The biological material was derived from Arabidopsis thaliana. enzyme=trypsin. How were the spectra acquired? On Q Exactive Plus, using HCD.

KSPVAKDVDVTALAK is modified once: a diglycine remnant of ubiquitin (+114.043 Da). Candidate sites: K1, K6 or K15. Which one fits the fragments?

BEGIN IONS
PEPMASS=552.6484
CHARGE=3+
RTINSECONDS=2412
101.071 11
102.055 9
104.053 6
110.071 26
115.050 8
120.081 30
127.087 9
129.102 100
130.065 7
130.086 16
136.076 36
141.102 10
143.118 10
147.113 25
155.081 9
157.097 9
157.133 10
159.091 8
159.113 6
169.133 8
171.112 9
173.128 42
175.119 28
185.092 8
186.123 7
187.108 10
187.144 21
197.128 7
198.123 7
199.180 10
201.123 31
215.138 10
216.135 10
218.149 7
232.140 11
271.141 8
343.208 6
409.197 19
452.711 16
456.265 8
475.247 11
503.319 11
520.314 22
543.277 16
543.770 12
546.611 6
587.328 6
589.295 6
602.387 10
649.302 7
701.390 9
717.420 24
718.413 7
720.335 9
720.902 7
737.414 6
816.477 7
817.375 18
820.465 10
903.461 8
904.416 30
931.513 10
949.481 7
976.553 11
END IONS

ion(s): b3^2+ at 157.097, b2 at 216.135 and y13^2+ at 720.902 | fits: K6 | does not fit: K1. Putting the modification on K6 matches y1 at 147.113, y5 at 503.319 and y7 at 717.420; putting it on K15 does not. It sits on K6: KSPVAK[GG]DVDVTALAK.

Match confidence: 99%
Annotation: 147.113: y1, 218.149: y2, 503.319: y5, 602.387: y6, 717.420: y7, 816.477: y8, 931.513: y9, 587.328: y10^2+, 720.902: y13^2+, 216.135: b2, 157.097: b3^2+, 129.102: y1-H2O, 130.086: y1-NH3, 201.123: y2-NH3, 198.123: b2-H2O